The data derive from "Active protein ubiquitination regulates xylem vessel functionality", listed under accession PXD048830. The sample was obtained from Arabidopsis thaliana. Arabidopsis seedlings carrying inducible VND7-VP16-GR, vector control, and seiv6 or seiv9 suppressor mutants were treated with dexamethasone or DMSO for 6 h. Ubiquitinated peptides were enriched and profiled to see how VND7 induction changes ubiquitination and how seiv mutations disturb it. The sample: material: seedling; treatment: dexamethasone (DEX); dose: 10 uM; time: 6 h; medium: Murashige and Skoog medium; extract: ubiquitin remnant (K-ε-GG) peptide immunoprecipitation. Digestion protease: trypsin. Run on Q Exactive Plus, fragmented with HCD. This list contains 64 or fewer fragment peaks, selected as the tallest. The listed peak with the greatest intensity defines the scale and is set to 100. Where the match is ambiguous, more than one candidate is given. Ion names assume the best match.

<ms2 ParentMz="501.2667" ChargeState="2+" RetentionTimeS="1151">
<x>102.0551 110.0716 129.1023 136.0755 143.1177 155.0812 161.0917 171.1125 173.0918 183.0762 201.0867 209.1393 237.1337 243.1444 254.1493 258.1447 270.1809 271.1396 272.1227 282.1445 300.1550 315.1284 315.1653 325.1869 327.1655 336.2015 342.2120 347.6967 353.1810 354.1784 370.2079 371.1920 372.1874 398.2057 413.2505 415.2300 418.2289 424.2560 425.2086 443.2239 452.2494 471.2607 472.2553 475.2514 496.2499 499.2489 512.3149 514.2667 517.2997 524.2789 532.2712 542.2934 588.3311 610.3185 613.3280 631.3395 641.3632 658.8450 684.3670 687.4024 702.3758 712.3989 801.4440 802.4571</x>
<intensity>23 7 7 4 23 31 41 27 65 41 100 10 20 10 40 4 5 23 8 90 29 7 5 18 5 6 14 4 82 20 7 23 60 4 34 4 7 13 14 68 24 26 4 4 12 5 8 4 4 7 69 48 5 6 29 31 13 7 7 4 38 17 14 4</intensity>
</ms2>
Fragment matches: [(161.09, "y2 +AA"), (532.27, "y4 +K(+114.04)E"), (631.34, "y5 +V"), (702.38, "y6 +A"), (801.44, "y7 +V"), (201.09, "b2 +EA"), (300.16, "b3 +V"), (371.19, "b4 +A"), (712.40, "b6 +VK(+114.04)"), (272.12, "y3-18"), (613.33, "y5-18"), (684.37, "y6-18"), (183.08, "b2-18"), (282.14, "b3-18"), (353.18, "b4-18"), (452.25, "b5-18"), (347.70, "b6-18^2"), (102.06, "a1"), (173.09, "a2"), (143.12, "internal AV-28"), (171.11, "internal AV"), (270.18, "internal VAV"), (342.21, "internal VK(+114.04)"), (354.18, "internal K(+114.04)E-18"), (372.19, "internal K(+114.04)E"), (413.25, "internal AVK(+114.04)"), (443.22, "internal K(+114.04)EA"), (512.31, "internal VAVK(+114.04)"), (542.29, "internal AVK(+114.04)E")]
Putative IDs: {"EAVAVK(+114.04)EAA": "99%"}
Formula: C42H72N12O16
Calculated monoisotopic mass: 1000.5189 Da
Error: -0.1 ppm
Intensity explained: 75%
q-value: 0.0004
Measured neutral mass: 1000.519 Da